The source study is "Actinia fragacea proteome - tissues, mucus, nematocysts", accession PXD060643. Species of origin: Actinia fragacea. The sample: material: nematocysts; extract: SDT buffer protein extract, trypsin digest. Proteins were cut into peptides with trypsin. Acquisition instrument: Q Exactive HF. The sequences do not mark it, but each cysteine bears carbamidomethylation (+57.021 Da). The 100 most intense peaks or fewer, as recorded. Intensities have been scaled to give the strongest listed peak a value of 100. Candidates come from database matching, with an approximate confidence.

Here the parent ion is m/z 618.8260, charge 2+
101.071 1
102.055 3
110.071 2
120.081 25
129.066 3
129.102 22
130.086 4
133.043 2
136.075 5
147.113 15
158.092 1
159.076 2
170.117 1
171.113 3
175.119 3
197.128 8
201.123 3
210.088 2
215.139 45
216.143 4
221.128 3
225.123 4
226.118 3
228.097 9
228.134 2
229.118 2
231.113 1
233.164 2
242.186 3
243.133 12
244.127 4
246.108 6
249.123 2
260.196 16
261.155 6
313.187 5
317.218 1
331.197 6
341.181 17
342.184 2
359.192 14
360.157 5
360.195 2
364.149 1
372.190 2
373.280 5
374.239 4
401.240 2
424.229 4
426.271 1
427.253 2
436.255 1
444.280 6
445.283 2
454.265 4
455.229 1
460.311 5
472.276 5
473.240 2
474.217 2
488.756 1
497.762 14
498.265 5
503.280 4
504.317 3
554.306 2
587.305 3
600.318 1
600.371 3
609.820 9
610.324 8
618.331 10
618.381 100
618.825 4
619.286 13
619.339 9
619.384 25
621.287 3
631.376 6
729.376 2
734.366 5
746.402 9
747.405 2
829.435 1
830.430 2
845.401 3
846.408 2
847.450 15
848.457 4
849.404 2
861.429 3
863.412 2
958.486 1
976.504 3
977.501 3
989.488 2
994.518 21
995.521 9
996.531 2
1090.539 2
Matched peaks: 147.113 (y1+) | 261.155 (y2+) | 374.239 (y3+) | 503.280 (y4+) | 631.376 (y5+) | 746.402 (y6+) | 847.450 (y7+) | 424.229 (y7++) | 994.518 (y8+) | 497.762 (y8++) | 554.306 (y9++) | 243.133 (b2+) | 734.366 (b6+) | 863.412 (b7+) | 976.504 (b8+) | 488.756 (b8++) | 1090.539 (b9+) | 129.102 (y1-H2O+) | 130.086 (y1-NH3+) | 244.127 (y2-NH3+) | 729.376 (y6-NH3+) | 829.435 (y7-H2O+) | 830.430 (y7-NH3+) | 225.123 (b2-H2O+) | 372.190 (b3-H2O+) | 473.240 (b4-H2O+) | 845.401 (b7-H2O+) | 958.486 (b8-H2O+) | 102.055 (a1+) | 215.139 (a2+) | 609.820 (precursor-H2O++) | 618.825 (precursor++) | 221.128 (FT-CO internal) | 228.134 (LN internal) | 231.113 (FT-H2O internal) | 249.123 (FT internal) | 364.149 (FTD internal) | 474.217 (TDKE internal) | 120.081 (imm F) | 216.143 (a2+ isotope) | 498.265 (y8++ isotope) | 610.324 (precursor-H2O++ isotope) | 747.405 (y6+ isotope) | 846.408 (b7-H2O+ isotope) | 848.457 (y7+ isotope) | 977.501 (b8+ isotope) | 995.521 (y8+ isotope) | 996.531 (y8+ 2nd isotope)
Peptide call: EIFTDKELNK
Conf.: high, 99%
Mass error: -1.9 ppm | Bonds covered: 9 of 9 | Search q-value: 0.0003 | Protein: Heat shock cognate 71 kDa protein (LOC116288647, A0A6P8HFH9) | Neutral mass: 1235.637 Da